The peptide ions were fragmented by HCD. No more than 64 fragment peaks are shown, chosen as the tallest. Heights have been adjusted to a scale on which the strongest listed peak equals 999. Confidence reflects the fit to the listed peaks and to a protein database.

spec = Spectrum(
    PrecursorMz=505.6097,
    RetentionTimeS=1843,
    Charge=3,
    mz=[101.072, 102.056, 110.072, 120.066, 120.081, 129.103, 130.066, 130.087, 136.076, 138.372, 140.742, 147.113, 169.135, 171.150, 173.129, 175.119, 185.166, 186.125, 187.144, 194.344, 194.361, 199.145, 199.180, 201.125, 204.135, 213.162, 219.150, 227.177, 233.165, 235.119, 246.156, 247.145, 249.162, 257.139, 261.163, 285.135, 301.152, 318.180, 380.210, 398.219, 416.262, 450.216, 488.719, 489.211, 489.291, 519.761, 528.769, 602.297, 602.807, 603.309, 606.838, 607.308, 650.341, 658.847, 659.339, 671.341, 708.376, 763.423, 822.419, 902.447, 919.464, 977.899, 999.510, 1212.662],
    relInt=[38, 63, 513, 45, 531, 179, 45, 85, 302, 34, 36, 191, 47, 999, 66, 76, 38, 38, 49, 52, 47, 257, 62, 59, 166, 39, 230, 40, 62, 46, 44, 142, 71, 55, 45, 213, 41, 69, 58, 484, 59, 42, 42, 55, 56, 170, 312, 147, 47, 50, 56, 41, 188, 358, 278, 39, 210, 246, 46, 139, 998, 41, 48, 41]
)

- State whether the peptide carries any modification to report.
  No, none to report.

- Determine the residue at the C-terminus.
  K, that is, lysine.

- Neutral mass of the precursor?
  Applying (m/z − 1.00728) × 3 yields 1513.807 Da.

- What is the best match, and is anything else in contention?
  VVLFHPNYNINGK
P(correct): 0.99

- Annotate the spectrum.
  110.072: imm(H); 120.081: imm(F); 129.103: y1-H2O; 130.087: y1-NH3; 136.076: imm(Y); 147.113: y1; 171.150: a2; 185.166: internal VL-CO; 186.125: y2-H2O; 199.145: b2; 204.135: y2; 213.162: internal VL; 233.165: internal LF-CO; 235.119: internal HP; 257.139: internal FH-CO; 261.163: internal LF; 285.135: internal FH; 301.152: y3-NH3; 318.180: y3; 398.219: internal LFH; 489.211: internal PNYN; 528.769: y9++; 602.297: y10++; 650.341: y11-NH3++; 658.847: y11++; 708.376: y6; 822.419: y7; 902.447: y8-NH3; 919.464: y8

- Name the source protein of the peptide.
  Complement factor B (CFB, P00751), residues 552 to 564.

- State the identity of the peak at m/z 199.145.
  The ion observed at m/z 199.145 is b2. It represents the first 2 residues (VV), charge 1+.

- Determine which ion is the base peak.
  The peak at m/z 171.150 is assigned to a2, which represents the first 2 residues (VV), charge 1+, minus CO.

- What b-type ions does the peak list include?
  b2.